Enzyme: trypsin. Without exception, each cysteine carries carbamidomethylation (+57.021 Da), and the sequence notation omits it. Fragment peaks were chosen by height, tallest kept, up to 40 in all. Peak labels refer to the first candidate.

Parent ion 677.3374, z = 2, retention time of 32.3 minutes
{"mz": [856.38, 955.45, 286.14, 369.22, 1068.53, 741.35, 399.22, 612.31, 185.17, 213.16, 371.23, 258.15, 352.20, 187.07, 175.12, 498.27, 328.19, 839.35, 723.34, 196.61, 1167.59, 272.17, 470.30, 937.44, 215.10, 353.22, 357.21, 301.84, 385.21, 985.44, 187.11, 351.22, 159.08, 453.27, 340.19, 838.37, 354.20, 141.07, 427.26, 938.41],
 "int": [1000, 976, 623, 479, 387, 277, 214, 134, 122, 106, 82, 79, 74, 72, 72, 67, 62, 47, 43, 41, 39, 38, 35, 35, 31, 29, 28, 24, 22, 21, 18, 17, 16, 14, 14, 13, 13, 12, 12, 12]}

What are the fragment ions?
159.08 = a2+, 175.12 = y1+, 185.17 = internal-VL-CO, 187.07 = b2+, 187.11 = internal-DV-CO, 213.16 = internal-VL, 215.10 = internal-DV, 258.15 = a3+, 272.17 = y2+, 286.14 = b3+, 328.19 = internal-DVL, 351.22 = y3-H2O+, 352.20 = y3-NH3+, 369.22 = y3+, 371.23 = a4+, 399.22 = b4+, 612.31 = y5+, 723.34 = y6-H2O+, 741.35 = y6+, 838.37 = y7-H2O+, 839.35 = y7-NH3+, 856.38 = y7+, 937.44 = y8-H2O+, 955.45 = y8+, 1068.53 = y9+, 1167.59 = y10+

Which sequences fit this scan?
ADVLVDENEPPR 0.99

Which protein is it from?
PH domain-containing protein (SMACR_06313, A0A8S9A2Y7), residues 277 to 288.

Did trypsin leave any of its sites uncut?
None.

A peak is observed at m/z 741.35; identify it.
The signal at m/z 741.35 corresponds to y6+, namely the last 6 residues (ENEPPR), charge 1+.

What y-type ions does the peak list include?
y1, y2, y3, y5, y6, y7, y8, y9 and y10.